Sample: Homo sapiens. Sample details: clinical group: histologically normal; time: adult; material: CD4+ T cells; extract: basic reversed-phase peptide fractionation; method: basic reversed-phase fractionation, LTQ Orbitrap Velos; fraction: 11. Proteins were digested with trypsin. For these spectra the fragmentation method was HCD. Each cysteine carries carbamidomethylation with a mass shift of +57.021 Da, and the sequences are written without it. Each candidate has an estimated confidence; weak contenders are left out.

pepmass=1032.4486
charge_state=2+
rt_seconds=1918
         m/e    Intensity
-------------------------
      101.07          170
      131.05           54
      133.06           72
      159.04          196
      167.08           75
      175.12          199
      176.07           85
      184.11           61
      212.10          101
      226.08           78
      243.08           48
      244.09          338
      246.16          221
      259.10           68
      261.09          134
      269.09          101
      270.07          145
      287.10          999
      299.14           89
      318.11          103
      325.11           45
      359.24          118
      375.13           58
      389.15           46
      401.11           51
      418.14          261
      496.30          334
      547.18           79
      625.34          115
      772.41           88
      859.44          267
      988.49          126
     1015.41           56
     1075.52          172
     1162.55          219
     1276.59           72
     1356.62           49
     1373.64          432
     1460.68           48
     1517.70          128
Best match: [+43.0058]-DQMEGSPNSSESFEHIAR
Match probability: 0.99
Calculated monoisotopic mass: 2062.8650 Da | Error: +8.5 ppm | Intensity explained: 87% | Protein match: Protein PRRC2C (PRRC2C, Q9Y520) | Residues: 774-791 | Taxon: Homo sapiens
Fragment assignments: [(287.10, "b2"), (1373.64, "y12"), (496.30, "y4"), (859.44, "y7"), (418.14, "b3"), (246.16, "y2"), (1162.55, "y10"), (175.12, "y1"), (159.04, "b1"), (1075.52, "y9"), (101.07, "Imm-Q"), (270.07, "b2-NH3"), (261.09, "int. ME"), (1517.70, "y14"), (988.49, "y8"), (359.24, "y3"), (625.34, "y5"), (318.11, "int. MEG"), (212.10, "int. PN"), (269.09, "b2-H2O"), (299.14, "int. SPN"), (772.41, "y6"), (547.18, "b4"), (1276.59, "y11"), (259.10, "a2"), (184.11, "int. PN-CO"), (131.05, "a1"), (401.11, "b3-NH3"), (1356.62, "y12-NH3"), (1460.68, "y13"), (243.08, "int. ME-H2O"), (389.15, "int. QME")]